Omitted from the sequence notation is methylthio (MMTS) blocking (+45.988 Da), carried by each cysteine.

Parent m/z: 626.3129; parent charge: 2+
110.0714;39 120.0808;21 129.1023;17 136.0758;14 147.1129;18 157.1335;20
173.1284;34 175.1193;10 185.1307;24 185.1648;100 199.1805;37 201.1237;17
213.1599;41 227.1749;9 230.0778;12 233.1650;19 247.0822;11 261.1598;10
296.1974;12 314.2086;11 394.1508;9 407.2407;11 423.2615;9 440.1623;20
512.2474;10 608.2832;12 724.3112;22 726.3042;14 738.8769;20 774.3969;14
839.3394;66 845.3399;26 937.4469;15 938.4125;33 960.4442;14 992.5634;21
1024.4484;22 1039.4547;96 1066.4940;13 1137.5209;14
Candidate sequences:
#1 VITVDGNICSGK (prob. 0.99)
Molecular formula: C51H90N14O18S2
Error: +9.1 ppm
Order not fixed by the main ion series: V1-I2, G6-I8, C9-G11
Peak identities: a2 (185.1648), y10 (1039.4547), y8 (839.3394), b2 (213.1599), TV-CO internal (173.1284), y9 (938.4125), y7 (724.3112), y4 (440.1623), y1 (147.1129), y1-H2O (129.1023), TV internal (201.1237), b3-H2O (296.1974), b3 (314.2086)

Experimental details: The sample was obtained from Rattus norvegicus. The sample: strain: BXH6 recombinant inbred; material: liver; genotype: wild type. Proteins were cut into peptides with trypsin. For these measurements the instrument was Orbitrap Exploris 480 and fragmentation was done by HCD.